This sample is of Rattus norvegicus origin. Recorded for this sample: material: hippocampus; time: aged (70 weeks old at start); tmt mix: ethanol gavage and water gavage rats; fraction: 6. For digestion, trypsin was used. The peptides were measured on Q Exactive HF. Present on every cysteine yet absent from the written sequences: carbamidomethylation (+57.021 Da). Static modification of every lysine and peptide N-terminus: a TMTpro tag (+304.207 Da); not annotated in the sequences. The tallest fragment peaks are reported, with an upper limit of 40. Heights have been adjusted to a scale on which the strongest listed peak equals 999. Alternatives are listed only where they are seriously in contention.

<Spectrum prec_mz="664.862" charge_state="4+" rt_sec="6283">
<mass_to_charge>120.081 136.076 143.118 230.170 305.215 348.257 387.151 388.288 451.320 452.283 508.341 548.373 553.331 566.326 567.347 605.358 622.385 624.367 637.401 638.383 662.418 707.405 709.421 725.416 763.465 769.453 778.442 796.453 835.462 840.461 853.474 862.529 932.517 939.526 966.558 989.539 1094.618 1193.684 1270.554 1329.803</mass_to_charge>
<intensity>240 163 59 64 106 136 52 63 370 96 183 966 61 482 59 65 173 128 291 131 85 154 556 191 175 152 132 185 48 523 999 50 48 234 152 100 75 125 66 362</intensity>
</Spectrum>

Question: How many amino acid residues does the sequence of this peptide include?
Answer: Peptide length = 20 residues.

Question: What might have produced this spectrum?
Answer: YVAAMVLSAAGDTLGYFNGK [99%]

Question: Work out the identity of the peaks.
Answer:
120.081 F immonium
136.076 Y immonium
305.215 tag ion
451.320 y1
508.341 y2
567.347 b2
605.358 y3-17
622.385 y3
638.383 b3
709.421 b4
769.453 y4
840.461 b5
932.517 y5
939.526 b6
989.539 y6

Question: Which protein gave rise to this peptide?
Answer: ADP-ribosylhydrolase ARH1 (Adprh, Q02589), residues 9 to 28.